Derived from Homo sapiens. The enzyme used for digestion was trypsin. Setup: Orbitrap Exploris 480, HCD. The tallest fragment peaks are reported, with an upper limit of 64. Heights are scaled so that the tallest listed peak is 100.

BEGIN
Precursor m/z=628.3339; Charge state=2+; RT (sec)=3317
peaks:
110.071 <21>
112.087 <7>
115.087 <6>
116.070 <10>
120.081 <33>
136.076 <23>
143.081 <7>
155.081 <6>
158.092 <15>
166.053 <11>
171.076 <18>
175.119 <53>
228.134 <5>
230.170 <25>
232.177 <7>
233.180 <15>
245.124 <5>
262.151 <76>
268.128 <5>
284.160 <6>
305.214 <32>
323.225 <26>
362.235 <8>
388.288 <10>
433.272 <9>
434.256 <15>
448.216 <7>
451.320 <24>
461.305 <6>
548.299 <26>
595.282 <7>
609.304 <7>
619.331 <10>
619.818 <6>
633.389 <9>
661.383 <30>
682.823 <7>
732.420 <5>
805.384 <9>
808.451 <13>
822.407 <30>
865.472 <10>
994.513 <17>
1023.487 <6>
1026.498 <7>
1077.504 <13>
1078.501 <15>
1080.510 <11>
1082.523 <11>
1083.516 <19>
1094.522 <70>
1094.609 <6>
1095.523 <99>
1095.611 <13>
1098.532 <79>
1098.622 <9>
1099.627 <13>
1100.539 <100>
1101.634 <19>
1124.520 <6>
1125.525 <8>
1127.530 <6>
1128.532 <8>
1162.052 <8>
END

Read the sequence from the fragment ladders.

The precursor at m/z 628.3339, charge 2+, has a neutral mass of 1254.653 Da.

y ions, from the C-terminus, starting at water plus a proton (19.018):
y1 175.119: +156.101 = R
y2 262.151: +87.032 = S
y? 448.216: +186.065 = a mass that would fit W, or A + D, or E + G
y? 595.282: +147.066 = F
y? 822.407: +227.125 = a mass that would fit A + R, or L/I + N, or Q + V
From the end of the y ladder to the whole peptide (MH+): 433.25 = E with the terminal +304.21

Series: b; read from: N-terminus; start: a proton (1.007):
b1 434.256: +433.249 = E with the terminal +304.21
b2 548.299: +114.043 = N
b3 661.383: +113.084 = L/I
b4 808.451: +147.068 = F
b5 865.472: +57.021 = G
b6 994.513: +129.041 = E
Step from the last b ion to MH+ less water: 243.14 = a mass that would fit R + S

matched_peptide = (+304.21)-ENIFGESR; calculated_mass = 1254.653 Da. Caveat: nothing in these steps tells L from I.

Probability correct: 99%
Identified fragments:
ion	m/z
y1+	175.119
y2+	262.151
y4+	448.216
y5+	595.282
y7+	822.407
b1+	434.256
b2+	548.299
b3+	661.383
b4+	808.451
b5+	865.472
b6+	994.513
y1-NH3+	158.092
y2-NH3+	245.124
y7-NH3+	805.384
a3+	633.389
parent-H2O++	619.331
parent-NH3++	619.818
R-NH3 immonium	112.087
F immonium	120.081
intact tag	305.214